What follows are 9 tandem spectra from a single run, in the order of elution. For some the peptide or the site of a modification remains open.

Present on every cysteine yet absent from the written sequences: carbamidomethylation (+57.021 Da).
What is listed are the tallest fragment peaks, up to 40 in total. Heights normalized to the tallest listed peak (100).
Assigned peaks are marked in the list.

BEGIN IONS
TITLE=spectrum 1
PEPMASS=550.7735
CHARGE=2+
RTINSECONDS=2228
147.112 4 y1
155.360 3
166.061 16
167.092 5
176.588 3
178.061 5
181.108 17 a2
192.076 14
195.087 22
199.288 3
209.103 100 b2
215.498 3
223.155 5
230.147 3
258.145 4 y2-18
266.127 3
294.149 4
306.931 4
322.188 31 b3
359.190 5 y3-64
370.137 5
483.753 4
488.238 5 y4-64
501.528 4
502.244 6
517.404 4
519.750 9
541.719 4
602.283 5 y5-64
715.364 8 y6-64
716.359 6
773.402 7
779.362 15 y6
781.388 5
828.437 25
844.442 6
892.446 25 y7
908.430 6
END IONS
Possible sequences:
* AHILNEM(ox)EK | highly likely, 90%
Modifications: oxidation on M7
Explained intensity: 54%
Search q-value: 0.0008
Protein match: Polyribonucleotide nucleotidyltransferase (pnp, Q6MMS2)

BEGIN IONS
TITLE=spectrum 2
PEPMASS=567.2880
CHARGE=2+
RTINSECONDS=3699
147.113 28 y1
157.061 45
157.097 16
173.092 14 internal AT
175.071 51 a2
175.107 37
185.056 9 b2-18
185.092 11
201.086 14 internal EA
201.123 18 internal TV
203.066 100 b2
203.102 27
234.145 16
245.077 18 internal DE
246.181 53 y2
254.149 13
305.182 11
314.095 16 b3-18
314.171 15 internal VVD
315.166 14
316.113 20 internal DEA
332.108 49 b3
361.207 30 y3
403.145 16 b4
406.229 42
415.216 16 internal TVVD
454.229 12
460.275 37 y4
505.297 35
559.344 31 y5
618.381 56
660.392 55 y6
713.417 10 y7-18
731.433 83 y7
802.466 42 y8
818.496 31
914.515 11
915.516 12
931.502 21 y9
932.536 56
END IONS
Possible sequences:
* SDEAATVVDVK | almost certain, 99%
Modifications: none
Explained intensity: 63%
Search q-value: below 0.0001
Protein match: Large ribosomal subunit protein bL21 (rplU, Q6MGS3)

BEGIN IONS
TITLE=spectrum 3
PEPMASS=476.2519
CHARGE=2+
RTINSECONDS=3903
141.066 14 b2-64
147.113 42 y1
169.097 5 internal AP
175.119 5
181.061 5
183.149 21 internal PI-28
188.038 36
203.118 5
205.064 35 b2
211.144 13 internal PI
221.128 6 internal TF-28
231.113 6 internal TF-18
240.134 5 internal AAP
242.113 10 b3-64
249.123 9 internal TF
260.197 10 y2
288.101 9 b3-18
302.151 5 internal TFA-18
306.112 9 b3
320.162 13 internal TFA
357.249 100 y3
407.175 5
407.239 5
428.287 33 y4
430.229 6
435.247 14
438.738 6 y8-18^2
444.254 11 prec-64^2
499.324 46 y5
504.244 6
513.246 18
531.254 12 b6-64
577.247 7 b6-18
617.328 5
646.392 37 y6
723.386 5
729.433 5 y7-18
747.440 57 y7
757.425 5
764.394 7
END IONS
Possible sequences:
* GM(ox)TFAAPIK | almost certain, 99%
Modifications: oxidation on M2
Explained intensity: 81%
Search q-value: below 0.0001
Protein match: DNA-directed RNA polymerase subunit beta (rpoB, Q6MJ09)

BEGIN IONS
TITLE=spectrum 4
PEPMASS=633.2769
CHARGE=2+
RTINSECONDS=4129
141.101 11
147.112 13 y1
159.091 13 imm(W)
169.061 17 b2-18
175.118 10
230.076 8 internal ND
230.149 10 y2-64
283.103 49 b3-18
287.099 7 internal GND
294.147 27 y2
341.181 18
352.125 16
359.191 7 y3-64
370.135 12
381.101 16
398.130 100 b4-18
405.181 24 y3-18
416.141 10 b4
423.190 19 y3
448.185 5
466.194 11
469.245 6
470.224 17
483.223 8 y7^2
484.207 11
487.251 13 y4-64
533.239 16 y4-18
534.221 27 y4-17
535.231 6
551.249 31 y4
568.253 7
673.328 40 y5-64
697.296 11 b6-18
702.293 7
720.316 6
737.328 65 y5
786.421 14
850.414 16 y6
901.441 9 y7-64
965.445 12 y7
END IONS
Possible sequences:
* EGNDLWQEM(ox)K | almost certain, 99%
Modifications: oxidation on M9
Explained intensity: 76%
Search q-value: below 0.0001
Protein match: ATP synthase subunit beta (atpD, Q6MGM7)

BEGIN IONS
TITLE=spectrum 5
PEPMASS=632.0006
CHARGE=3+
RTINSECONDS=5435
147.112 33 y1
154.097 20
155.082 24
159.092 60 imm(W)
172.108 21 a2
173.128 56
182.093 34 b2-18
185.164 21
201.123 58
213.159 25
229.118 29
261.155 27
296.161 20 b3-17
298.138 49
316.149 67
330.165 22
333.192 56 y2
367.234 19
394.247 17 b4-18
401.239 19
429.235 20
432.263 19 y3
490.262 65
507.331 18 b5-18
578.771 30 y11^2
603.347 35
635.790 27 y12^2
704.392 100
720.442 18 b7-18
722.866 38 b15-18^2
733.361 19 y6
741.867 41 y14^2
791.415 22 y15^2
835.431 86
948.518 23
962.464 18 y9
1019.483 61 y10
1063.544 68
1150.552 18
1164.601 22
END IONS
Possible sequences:
* QALVLVNHGGATADDVWK | almost certain, 99%
Modifications: none
Explained intensity: 39%
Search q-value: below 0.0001
Protein match: UDP-N-acetylenolpyruvoylglucosamine reductase (murB, P61433)

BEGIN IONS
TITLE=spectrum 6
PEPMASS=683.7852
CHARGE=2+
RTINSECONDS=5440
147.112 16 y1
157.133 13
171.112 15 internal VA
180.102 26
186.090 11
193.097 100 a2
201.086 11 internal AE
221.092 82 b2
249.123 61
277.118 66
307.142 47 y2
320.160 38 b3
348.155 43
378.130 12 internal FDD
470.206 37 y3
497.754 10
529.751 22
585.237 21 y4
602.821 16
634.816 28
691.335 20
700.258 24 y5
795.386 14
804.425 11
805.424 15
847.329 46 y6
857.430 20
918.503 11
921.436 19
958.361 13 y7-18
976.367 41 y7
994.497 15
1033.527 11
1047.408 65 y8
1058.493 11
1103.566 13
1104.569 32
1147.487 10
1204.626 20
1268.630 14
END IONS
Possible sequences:
* GYVAEFDDYCK | almost certain, 99%
Modifications: only the fixed ones
Explained intensity: 52%
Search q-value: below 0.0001
Protein match: Lysophospholipase (B9G79_03735, A0A1Z3N5J5)
Probably co-isolated: FEAISAYPIHGM(ox)EEAAGIK (3+), giving b2 277.118, b3 348.155, y9 921.436, y10 1058.493, y12 1268.630

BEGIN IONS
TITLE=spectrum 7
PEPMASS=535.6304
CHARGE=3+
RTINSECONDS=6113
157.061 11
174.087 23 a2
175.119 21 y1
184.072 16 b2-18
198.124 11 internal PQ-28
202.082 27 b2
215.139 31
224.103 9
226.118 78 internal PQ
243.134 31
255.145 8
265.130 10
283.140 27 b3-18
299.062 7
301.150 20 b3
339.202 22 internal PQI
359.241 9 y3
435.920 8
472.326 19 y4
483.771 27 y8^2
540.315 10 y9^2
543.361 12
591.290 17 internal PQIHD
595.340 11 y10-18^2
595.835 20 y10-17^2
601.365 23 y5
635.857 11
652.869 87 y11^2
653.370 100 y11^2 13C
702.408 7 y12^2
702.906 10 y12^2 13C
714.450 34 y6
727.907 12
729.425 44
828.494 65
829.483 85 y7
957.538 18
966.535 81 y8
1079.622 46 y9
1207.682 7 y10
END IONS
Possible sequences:
* NSVPQIHDIELAIR | more likely than not, 70%
* NSVPQLHDIEIAIR | less likely, 25%
Probably co-isolated: IEVGELVGVR (2+), giving b2 243.134, y5 543.361, y7 729.425, y8 828.494, y9 957.538

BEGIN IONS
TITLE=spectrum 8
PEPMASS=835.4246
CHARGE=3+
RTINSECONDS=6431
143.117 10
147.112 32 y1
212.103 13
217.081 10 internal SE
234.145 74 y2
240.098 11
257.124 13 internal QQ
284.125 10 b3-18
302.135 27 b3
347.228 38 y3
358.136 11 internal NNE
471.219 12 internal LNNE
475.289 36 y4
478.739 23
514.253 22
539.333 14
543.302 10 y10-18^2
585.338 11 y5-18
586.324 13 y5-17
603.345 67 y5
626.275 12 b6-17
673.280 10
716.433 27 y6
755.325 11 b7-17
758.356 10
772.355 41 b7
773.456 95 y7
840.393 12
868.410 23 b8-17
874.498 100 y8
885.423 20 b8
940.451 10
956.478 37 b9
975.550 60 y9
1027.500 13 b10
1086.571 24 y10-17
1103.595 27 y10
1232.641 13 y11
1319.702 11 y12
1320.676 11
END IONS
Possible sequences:
* VSDLNNEIAAASSEQTTGIQQISK | almost certain, 99%
Modifications: none
Explained intensity: 86%
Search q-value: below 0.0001

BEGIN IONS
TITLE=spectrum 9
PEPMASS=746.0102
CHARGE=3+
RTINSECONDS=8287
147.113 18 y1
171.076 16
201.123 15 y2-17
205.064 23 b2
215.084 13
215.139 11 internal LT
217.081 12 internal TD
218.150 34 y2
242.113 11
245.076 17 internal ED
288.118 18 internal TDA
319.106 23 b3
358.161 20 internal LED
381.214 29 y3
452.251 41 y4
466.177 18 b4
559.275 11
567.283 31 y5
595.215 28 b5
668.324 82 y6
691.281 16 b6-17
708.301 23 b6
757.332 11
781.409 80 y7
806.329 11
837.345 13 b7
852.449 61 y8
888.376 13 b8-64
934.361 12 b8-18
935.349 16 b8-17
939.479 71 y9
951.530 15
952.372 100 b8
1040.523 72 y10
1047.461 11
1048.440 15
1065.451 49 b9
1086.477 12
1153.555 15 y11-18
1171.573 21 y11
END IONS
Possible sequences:
* M(ox)GNFELEDLMTSALTDAYAK | almost certain, 99%
Modifications: oxidation on M1
Explained intensity: 89%
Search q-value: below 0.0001

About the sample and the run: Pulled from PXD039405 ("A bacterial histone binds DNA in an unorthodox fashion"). Proteins were proteolysed with trypsin. Dissociation method: HCD.